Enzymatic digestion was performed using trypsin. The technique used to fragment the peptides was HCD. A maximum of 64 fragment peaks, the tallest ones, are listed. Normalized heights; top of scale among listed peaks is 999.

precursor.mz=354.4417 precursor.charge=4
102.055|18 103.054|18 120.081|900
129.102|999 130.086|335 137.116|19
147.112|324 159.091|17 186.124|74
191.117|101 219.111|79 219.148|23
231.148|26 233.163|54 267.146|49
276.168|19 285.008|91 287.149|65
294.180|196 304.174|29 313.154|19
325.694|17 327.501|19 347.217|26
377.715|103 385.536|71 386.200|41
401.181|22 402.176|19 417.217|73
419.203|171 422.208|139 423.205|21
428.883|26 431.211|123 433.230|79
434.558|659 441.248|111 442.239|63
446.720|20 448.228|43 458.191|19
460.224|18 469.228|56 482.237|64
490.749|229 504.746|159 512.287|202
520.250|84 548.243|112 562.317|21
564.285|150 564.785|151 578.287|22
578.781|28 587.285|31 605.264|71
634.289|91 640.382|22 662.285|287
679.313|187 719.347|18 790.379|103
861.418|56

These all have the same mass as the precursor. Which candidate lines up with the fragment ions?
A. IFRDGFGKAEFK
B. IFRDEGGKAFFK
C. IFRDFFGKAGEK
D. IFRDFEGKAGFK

B, namely IFRDEGGKAFFK.

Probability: 99%
Peak assignments:
129.102: y1-18
120.081: imm(F)
434.558: y11^3+
130.086: y1-17
147.112: y1
490.749: y9-18^2+
512.287: y4
294.180: y2
419.203: int(FRD)
548.243: int(FRDE)
441.248: y3
377.715: y7^2+
191.117: int(AF-28)
433.230: y8-18^2+
219.111: int(AF)
186.124: int(GK)
385.536: y10^3+
442.239: y8^2+
233.163: a2
304.174: int(FR)
640.382: y5
276.168: y2-18
102.055: imm(E)